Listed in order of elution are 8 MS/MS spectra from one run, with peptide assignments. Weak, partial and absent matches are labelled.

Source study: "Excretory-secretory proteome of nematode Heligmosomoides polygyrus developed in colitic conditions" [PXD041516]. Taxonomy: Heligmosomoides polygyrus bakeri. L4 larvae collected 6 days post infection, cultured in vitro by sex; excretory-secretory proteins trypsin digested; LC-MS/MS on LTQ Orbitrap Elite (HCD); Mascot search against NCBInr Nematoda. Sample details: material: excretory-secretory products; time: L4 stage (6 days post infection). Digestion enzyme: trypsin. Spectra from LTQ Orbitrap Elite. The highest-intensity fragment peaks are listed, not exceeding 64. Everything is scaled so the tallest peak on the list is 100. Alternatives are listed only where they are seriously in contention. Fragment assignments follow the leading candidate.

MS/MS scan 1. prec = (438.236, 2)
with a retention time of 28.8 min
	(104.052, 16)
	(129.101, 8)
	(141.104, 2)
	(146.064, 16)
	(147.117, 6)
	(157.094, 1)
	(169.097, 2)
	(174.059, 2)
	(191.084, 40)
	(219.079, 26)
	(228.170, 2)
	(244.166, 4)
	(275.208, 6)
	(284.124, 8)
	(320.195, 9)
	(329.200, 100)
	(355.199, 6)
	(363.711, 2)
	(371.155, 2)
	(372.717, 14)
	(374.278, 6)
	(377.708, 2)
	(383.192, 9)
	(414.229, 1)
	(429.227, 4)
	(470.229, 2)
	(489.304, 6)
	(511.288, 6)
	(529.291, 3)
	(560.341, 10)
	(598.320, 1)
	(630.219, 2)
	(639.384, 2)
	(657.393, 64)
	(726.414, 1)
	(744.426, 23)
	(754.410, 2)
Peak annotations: 329.200 = y6++ | 657.393 = y6 | 191.084 = a2 | 219.079 = b2 | 744.426 = y7 | 104.052 = imm M | 372.717 = y7++ | 560.341 = y5 | 383.192 = internal PADV | 320.195 = y6-H2O++ | 129.101 = y1-H2O | 284.124 = internal PAD | 374.278 = y3 | 275.208 = y2 | 489.304 = y4 | 511.288 = internal PADVK | 363.711 = y7-H2O++ | 169.097 = internal PA | 141.104 = internal PA-CO | 639.384 = y6-H2O | 228.170 = internal VK | 371.155 = internal SPAD | 726.414 = y7-H2O
Match: MSPADVKK - 0.99
Elemental formula: C37H66N10O12S; Calculated mass: 874.4582 Da; Bonds covered: 6 of 7; Protein match: Myoglobin-1 (myb-1, G3C8V8); Specificity: one end was not made by the enzyme

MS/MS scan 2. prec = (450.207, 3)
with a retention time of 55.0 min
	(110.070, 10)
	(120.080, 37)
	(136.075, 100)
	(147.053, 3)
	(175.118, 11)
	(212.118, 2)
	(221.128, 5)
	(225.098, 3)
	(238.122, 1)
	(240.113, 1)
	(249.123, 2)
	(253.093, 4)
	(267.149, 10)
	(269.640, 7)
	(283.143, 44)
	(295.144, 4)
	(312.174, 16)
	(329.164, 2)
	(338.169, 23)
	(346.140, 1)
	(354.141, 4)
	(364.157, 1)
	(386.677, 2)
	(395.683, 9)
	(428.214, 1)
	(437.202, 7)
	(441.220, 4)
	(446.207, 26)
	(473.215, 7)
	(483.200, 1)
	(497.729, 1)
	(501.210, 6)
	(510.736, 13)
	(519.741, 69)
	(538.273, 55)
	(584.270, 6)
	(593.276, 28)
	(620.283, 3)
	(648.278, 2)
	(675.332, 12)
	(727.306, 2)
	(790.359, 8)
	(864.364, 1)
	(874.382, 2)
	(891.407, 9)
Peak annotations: 136.075 = imm Y | 519.741 = y8++ | 538.273 = y4 | 283.143 = a2 | 120.080 = imm F | 593.276 = y9++ | 446.207 = y7++ | 338.169 = y5++ | 510.736 = y8-H2O++ | 675.332 = y5 | 175.118 = y1 | 110.070 = imm H | 267.149 = internal FF-CO | 891.407 = y7 | 395.683 = y6++ | 790.359 = y6 | 437.202 = y7-H2O++ | 269.640 = y4++ | 501.210 = internal FTN(+0.98)H | 584.270 = y9-H2O++ | 221.128 = internal FT-CO | 295.144 = internal FF | 354.141 = internal TN(+0.98)H | 253.093 = internal N(+0.98)H | 441.220 = y3 | 225.098 = internal N(+0.98)H-CO | 329.164 = y5-H2O++ | 249.123 = internal FT | 386.677 = y6-H2O++ | 874.382 = y7-NH3
Match: YFFTN(+0.98)HPEHR - 0.99
Elemental formula: C63H81N17O17; Calculated mass: 1347.5996 Da; Bonds covered: 8 of 9

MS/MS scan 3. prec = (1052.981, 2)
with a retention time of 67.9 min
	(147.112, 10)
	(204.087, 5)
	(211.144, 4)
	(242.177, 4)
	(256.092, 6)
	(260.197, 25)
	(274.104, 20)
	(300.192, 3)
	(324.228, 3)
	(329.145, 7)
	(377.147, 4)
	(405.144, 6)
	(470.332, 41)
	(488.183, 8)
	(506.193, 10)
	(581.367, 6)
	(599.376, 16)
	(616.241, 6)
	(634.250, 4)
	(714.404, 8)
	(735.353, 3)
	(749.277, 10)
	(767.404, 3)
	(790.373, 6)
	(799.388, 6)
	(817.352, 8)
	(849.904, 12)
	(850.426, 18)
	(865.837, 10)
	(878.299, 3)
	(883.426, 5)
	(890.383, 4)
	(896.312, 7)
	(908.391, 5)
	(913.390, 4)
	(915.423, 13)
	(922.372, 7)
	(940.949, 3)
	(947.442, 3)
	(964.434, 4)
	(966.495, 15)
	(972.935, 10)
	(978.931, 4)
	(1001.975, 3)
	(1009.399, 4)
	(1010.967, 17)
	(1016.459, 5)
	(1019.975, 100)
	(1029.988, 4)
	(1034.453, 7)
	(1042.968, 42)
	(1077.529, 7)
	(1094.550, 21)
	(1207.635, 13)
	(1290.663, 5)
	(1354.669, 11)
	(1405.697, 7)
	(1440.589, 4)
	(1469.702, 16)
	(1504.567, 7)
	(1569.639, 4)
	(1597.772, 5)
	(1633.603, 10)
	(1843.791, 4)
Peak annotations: 1019.975 = precursor-CH4SO++ | 1042.968 = precursor-H2O++ | 470.332 = y4 | 260.197 = y2 | 1094.550 = y9 | 274.104 = b3 | 1469.702 = y12 | 599.376 = y5 | 966.495 = y8 | 915.423 = y15++ | 1207.635 = y10 | 849.904 = y14++ | 1354.669 = y11 | 147.112 = y1 | 865.837 = b15++ | 1633.603 = b14 | 506.193 = b5 | 972.935 = y16++ | 749.277 = b7 | 488.183 = b5-H2O | 714.404 = y6 | 1405.697 = y12-CH4SO | 1504.567 = b13 | 896.312 = b8 | 922.372 = b16++ | 1077.529 = y9-NH3 | 581.367 = y5-H2O | 799.388 = y13++ | 405.144 = b4 | 616.241 = b6-H2O | 790.373 = y13-H2O++ | 256.092 = b3-H2O | 883.426 = y15-CH4SO++ | 1016.459 = y17++ | 1597.772 = y13 | 1290.663 = y11-CH4SO | 978.931 = b17++ | 1009.399 = b9 | 634.250 = b6 | 964.434 = y16-NH3++ | 211.144 = internal PI | 377.147 = a4 | 735.353 = y12++ | 324.228 = internal PIL | 878.299 = b8-H2O
Match: ASDMTQDM(+15.99)IQDHDEPILK isolated at M+2 - 0.90
Elemental formula: C86H139N23O34S2; Calculated mass: 2101.9296 Da; Bonds covered: 16 of 17; Protein match: Nucleosome assembly protein 1-like 1 (HPBE_LOCUS6698, A0A183FIH4)

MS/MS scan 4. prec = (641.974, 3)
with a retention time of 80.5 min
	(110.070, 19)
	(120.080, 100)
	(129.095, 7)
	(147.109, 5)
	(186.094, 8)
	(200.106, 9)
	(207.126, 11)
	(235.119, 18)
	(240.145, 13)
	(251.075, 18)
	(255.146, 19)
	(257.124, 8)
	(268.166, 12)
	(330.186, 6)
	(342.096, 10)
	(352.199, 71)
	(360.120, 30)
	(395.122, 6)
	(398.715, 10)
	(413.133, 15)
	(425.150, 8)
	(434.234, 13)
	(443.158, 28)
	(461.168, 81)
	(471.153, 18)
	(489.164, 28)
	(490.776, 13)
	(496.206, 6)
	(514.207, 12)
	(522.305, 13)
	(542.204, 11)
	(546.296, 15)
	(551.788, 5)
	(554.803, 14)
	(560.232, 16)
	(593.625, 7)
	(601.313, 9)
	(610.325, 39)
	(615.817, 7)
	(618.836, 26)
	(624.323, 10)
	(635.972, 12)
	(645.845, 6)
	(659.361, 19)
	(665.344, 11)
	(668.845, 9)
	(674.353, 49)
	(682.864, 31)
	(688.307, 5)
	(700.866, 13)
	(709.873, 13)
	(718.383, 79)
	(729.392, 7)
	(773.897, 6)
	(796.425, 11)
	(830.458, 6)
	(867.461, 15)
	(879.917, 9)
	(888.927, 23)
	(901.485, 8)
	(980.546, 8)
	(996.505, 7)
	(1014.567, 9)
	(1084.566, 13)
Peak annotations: 120.080 = imm F | 461.168 = a4 | 718.383 = y13++ | 352.199 = y3 | 674.353 = y12-NH3++ | 610.325 = y11-NH3++ | 682.864 = y12++ | 360.120 = b3 | 489.164 = b4 | 618.836 = y11++ | 888.927 = y16++ | 659.361 = y6 | 255.146 = y2 | 110.070 = imm H | 471.153 = b4-H2O | 235.119 = internal PH | 413.133 = internal N(-17.03)DEA | 867.461 = y8 | 546.296 = y10-NH3++ | 554.803 = y10++ | 434.234 = y8++ | 522.305 = y5 | 490.776 = y9++ | 709.873 = y13-NH3++ | 635.972 = precursor-H2O+++ | 268.166 = internal GLP | 796.425 = y7 | 207.126 = internal PH-CO | 342.096 = internal N(-17.03)DE | 398.715 = y7++ | 879.917 = y16-H2O++ | 980.546 = y9 | 257.124 = internal QQ | 773.897 = y14-H2O++ | 330.186 = y6++
Match: FN(-17.03)DEAQQQLAHHGLPHV - 0.70

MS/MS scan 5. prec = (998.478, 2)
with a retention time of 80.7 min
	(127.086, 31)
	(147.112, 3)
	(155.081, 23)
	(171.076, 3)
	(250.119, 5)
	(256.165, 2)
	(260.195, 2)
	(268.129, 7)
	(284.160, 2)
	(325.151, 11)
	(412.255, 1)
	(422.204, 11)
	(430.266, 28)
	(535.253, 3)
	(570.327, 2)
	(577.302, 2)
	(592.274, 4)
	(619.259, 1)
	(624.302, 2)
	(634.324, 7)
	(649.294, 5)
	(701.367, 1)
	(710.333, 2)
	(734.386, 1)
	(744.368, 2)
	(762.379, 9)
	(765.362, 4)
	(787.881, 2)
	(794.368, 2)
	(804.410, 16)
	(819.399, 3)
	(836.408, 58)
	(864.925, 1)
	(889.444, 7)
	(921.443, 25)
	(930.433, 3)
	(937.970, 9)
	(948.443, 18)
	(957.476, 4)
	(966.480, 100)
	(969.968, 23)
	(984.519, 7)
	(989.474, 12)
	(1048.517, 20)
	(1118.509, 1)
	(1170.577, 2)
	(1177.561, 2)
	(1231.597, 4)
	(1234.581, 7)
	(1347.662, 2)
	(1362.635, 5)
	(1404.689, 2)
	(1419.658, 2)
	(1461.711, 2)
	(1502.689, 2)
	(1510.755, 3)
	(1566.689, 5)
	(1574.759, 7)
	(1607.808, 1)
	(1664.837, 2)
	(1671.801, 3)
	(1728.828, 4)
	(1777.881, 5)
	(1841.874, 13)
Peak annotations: 966.480 = precursor-CH4SO++ | 836.408 = y17++ | 127.086 = a2 | 430.266 = y4 | 921.443 = y19++ | 155.081 = b2 | 969.968 = y20++ | 1048.517 = y10 | 948.443 = b11 | 804.410 = y17-CH4SO++ | 1841.874 = y19 | 989.474 = precursor-H2O++ | 422.204 = b5 | 325.151 = b4 | 937.970 = y20-CH4SO++ | 762.379 = b9 | 1234.581 = y12 | 889.444 = y19-CH4SO++ | 268.129 = b3 | 634.324 = y6 | 984.519 = y10-CH4SO | 1574.759 = y16 | 1566.689 = b17 | 649.294 = b8 | 1777.881 = y19-CH4SO | 250.119 = b3-H2O | 1362.635 = b15 | 592.274 = b7 | 1728.828 = y18 | 765.362 = y7 | 1231.597 = b14 | 1671.801 = y17 | 171.076 = internal P(+15.99)G | 930.433 = b11-H2O | 147.112 = y1 | 819.399 = b10 | 535.253 = b6 | 1510.755 = y16-CH4SO | 1170.577 = y12-CH4SO | 1404.689 = y14 | 1347.662 = y13 | 284.160 = internal P(+15.99)GL | 1461.711 = y15 | 1502.689 = b17-CH4SO | 570.327 = y6-CH4SO | 1419.658 = b16 | 260.195 = y2 | 1177.561 = y11 | 744.368 = b9-H2O | 577.302 = y5 | 1664.837 = y18-CH4SO | 787.881 = y16++ | 701.367 = y7-CH4SO | 412.255 = y4-H2O | 619.259 = internal P(+15.99)GLMGM(+15.99) | 864.925 = y18++ | 1607.808 = y17-CH4SO | 734.386 = a9 | 1118.509 = b13
Match: GPP(+15.99)GPP(+15.99)GGLGEP(+15.99)GLMGM(+15.99)P(+15.99)GLK - 0.75

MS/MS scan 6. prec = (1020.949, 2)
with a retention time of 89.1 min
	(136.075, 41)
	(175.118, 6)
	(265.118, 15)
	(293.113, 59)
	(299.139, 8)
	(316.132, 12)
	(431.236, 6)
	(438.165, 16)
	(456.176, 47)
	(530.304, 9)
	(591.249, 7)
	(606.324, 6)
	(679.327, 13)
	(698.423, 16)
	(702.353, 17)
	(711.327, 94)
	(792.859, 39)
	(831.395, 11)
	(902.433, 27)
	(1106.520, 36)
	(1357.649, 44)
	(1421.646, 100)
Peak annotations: 1421.646 = y14 | 711.327 = y14++ | 293.113 = b2 | 456.176 = b3 | 1357.649 = y14-CH4SO | 136.075 = imm Y | 792.859 = y15++ | 1106.520 = y11 | 902.433 = y9 | 702.353 = y7 | 438.165 = b3-H2O | 265.118 = a2 | 679.327 = y14-CH4SO++ | 316.132 = internal PAM(+15.99) | 831.395 = y8 | 530.304 = y5 | 431.236 = y4 | 175.118 = y1
Match: EYYYPAM(+15.99)GFAEGDVNAAR isolated at M+1 - 0.85; alternatively EYYYP(+15.99)AMGFAEGDVNAAR isolated at M+1 - 0.15
The site of the modification is ambiguous.
Elemental formula: C91H126N22O30S; Calculated mass: 2038.8731 Da; Bonds covered: 10 of 17; Protein match: glutathione transferase (HPBE_LOCUS4656, A0A3P7WLV8)

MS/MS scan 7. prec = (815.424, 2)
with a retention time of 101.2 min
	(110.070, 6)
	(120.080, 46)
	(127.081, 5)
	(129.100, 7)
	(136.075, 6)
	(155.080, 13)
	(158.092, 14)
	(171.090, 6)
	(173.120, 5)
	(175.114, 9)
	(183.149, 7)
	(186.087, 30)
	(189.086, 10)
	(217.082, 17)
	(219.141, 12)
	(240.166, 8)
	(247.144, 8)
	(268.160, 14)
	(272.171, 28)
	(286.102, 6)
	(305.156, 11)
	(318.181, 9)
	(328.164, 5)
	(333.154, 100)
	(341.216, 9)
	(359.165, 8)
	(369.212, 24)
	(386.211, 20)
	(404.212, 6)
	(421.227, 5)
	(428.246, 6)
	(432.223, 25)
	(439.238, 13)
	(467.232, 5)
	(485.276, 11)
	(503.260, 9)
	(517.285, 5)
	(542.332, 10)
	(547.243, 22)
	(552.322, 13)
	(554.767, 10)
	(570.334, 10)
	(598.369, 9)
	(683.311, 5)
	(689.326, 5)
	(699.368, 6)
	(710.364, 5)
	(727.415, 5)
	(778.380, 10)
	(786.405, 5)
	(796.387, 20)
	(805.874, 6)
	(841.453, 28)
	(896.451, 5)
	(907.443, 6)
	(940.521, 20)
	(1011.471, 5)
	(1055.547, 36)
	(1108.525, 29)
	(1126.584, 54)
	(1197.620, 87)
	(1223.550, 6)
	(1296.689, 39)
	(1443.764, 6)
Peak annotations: 333.154 = b3 | 1197.620 = y11 | 1126.584 = y10 | 120.080 = imm F | 1296.689 = y12 | 1055.547 = y9 | 186.087 = b2 | 841.453 = y7 | 272.171 = y2 | 432.223 = b4 | 386.211 = y3 | 940.521 = y8 | 158.092 = a2 | 485.276 = y4 | 305.156 = a3 | 503.260 = b5 | 318.181 = internal AFV | 598.369 = y5 | 247.144 = internal FV | 1443.764 = y13 | 727.415 = y6 | 689.326 = b7 | 421.227 = y7++
Match: NAFVAADVNEIVNPR isolated at M+1 - 0.99
Elemental formula: C71H113N21O23; Calculated mass: 1627.8318 Da; Bonds covered: 12 of 14; Protein match: VWFA domain-containing protein (HPBE_LOCUS5306, A0A3P8AHZ4)

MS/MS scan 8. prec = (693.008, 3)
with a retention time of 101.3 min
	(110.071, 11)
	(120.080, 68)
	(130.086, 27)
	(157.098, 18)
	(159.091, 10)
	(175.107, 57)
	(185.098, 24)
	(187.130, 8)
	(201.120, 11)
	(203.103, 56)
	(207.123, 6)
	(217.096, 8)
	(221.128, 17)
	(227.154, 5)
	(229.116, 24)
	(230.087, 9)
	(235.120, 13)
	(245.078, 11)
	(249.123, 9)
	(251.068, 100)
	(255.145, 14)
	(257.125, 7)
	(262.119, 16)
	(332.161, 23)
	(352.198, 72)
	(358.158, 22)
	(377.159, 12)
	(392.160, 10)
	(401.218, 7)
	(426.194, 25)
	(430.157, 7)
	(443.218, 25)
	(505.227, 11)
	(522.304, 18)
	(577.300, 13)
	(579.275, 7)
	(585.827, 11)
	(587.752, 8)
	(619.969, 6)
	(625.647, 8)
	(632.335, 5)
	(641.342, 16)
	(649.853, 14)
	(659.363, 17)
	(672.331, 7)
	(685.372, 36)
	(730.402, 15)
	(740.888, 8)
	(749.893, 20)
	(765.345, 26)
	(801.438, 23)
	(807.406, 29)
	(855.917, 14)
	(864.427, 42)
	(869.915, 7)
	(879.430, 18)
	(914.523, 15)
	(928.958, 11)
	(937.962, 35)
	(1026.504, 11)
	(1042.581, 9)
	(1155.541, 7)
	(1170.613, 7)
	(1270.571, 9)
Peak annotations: 352.198 = y3 | 120.080 = imm F | 175.107 = a2 | 203.103 = b2 | 864.427 = y16++ | 685.372 = y13++ | 937.962 = y17++ | 807.406 = y15++ | 332.161 = b3-H2O | 801.438 = y8 | 749.893 = y14++ | 522.304 = y5 | 659.363 = y6 | 221.128 = internal TF-CO | 262.119 = internal FN | 641.342 = y12-NH3++ | 730.402 = y7 | 914.523 = y9 | 649.853 = y12++ | 255.145 = y2 | 855.917 = y16-NH3++ | 235.120 = internal PH | 928.958 = y17-H2O++ | 245.078 = internal DE | 585.827 = y11++ | 110.071 = imm H | 1042.581 = y10 | 249.123 = internal TF | 740.888 = y14-H2O++ | 625.647 = y17+++ | 257.125 = internal QQ | 401.218 = y8++ | 430.157 = internal NDEA | 207.123 = internal PH-CO
Match: TTFNDEAQQQLAAHGLPHV - 0.99
Elemental formula: C90H137N27O30; Calculated mass: 2076.0025 Da; Bonds covered: 15 of 18; Specificity: one end was not made by the enzyme